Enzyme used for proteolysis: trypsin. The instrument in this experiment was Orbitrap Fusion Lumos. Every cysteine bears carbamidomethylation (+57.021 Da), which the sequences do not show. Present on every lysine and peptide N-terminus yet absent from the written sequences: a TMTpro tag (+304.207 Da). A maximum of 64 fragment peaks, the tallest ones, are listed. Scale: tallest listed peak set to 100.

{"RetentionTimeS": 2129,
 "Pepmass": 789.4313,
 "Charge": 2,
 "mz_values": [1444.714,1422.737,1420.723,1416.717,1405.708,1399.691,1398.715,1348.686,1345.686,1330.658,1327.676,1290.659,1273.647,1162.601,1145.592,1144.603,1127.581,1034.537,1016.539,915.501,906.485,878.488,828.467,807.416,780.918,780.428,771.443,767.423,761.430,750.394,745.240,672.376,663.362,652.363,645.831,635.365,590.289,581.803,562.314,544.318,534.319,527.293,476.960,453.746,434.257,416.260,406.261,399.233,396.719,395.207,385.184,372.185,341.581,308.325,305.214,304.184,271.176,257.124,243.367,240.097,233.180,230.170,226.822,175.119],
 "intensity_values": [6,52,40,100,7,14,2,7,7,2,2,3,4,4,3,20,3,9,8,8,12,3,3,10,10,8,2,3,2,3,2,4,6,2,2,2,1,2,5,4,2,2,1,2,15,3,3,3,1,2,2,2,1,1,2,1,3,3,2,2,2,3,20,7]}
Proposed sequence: EQTSGVQQQIR (99%)
Error: -0.8 ppm
Explained intensity: 36%
Bonds covered: 10 of 10
Precursor neutral mass: 1576.848 Da
Peak identities: y1 = 175.12; y3 = 416.26; y4 = 544.32; y5 = 672.38; y6 = 771.44; y7 = 828.47; y8 = 915.50; y9 = 1016.54; y10 = 1144.60; b1 = 434.26; b2 = 562.31; b3 = 663.36; b4 = 750.39; b5 = 807.42; b6 = 906.49; b7 = 1034.54; b8 = 1162.60; b9 = 1290.66; y2-NH3 = 271.18; y3-NH3 = 399.23; y4-NH3 = 527.29; y10-NH3 = 1127.58; a1 = 406.26; a2 = 534.32; a3 = 635.37; a6 = 878.49; precursor-H2O(2+) = 780.43; precursor-NH3(2+) = 780.92; internal SGVQ = 372.19; internal QQQ = 385.18; whole tag = 305.21